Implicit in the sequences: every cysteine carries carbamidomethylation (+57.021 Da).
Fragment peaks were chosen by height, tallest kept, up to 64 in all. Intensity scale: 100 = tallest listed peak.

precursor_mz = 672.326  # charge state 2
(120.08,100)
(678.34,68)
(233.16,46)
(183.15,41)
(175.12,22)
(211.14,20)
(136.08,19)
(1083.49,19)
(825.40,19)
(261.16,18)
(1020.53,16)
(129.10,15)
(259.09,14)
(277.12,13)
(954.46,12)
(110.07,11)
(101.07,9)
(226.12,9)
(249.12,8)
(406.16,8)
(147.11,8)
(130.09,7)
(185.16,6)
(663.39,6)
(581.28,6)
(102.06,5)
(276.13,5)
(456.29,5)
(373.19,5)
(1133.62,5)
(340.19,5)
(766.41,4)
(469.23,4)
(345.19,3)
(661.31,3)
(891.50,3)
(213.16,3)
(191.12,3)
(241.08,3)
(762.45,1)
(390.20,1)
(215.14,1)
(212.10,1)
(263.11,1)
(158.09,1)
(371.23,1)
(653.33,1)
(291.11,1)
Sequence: LFEEFPGAFMR
ID confidence: 99%
Calculated monoisotopic mass: 1342.6380 Da; Explained intensity: 66%; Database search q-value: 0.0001
Ion assignments: 175.12 -> y1; 581.28 -> y5; 678.34 -> y6; 825.40 -> y7; 954.46 -> y8; 1083.49 -> y9; 261.16 -> b2; 390.20 -> b3; 158.09 -> y1-NH3; 661.31 -> y6-NH3; 233.16 -> a2; 226.12 -> internal-PGA; 241.08 -> internal-EE-H2O; 249.12 -> internal-FE-CO; 259.09 -> internal-EE; 276.13 -> internal-GAF; 277.12 -> internal-FE; 373.19 -> internal-FPGA; 406.16 -> internal-FEE; 102.06 -> immonium E; 120.08 -> immonium F
Likely co-fragmented peptide: IPIEEVFQQLK (2+, m/z 672.38): 147.11 -> y1; 211.14 -> b2; 663.39 -> y5; 762.45 -> y6; 1020.53 -> y8; 1133.62 -> y9

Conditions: Species of origin: Arabidopsis thaliana. Sample conditions: strain: Col-0; material: roots; treatment: naphthyl acetic acid; dose: 5 µM; time: 3 days after treatment (17 days growth); medium: 0.3x Murashige and Skoog, 1% sucrose, liquid; extract: anti-GFP co-immunoprecipitation of crosslinked microsomes. The proteins had been digested by trypsin. Data were collected on Q Exactive.